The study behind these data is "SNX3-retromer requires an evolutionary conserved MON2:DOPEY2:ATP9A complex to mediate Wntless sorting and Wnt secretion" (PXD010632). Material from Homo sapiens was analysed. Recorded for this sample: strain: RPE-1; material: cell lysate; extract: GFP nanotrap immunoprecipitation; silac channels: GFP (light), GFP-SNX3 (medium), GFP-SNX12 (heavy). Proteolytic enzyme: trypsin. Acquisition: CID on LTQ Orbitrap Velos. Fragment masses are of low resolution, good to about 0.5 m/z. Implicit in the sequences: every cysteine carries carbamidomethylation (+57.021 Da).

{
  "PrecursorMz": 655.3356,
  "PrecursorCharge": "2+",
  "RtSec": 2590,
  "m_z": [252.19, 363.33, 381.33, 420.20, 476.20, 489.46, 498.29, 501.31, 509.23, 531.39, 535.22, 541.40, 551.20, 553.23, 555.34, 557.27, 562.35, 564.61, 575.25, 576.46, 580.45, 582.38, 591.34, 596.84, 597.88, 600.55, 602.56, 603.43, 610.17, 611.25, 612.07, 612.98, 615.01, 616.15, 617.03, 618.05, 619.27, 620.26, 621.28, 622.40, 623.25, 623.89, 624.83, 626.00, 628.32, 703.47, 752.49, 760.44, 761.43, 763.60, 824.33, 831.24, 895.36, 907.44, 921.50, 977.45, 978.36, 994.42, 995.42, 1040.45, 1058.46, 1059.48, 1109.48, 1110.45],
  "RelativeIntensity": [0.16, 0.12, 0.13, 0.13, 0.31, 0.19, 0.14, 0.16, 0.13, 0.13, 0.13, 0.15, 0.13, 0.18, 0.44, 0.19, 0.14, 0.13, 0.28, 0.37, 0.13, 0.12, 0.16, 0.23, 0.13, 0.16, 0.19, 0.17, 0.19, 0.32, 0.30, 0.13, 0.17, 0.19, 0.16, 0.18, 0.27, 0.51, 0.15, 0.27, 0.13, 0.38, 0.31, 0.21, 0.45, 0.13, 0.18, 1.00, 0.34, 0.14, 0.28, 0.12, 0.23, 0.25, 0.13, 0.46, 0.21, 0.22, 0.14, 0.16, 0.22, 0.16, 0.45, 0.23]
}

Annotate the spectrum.
252.19: y2 +PK[+8.0142], 476.20: y4 +SH, 575.25: y5 +V, 703.47: y6 +Q, 760.44: y7 +G, 907.44: y8 +F, 994.42: y9 +S, 1109.48: y10 +D, 555.34: y10^2+, 921.50: b9, 1058.46: b10 +H, 557.27: y5-H2O, 977.45: y9-NH3, 1040.45: b10-H2O, 761.43: y7 isotope, 978.36: y9-NH3 isotope, 995.42: y9 isotope, 1059.48: b10 isotope, 1110.45: y10 isotope

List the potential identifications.
1. SIDSFGQVSHPK[+8.0142] - 99%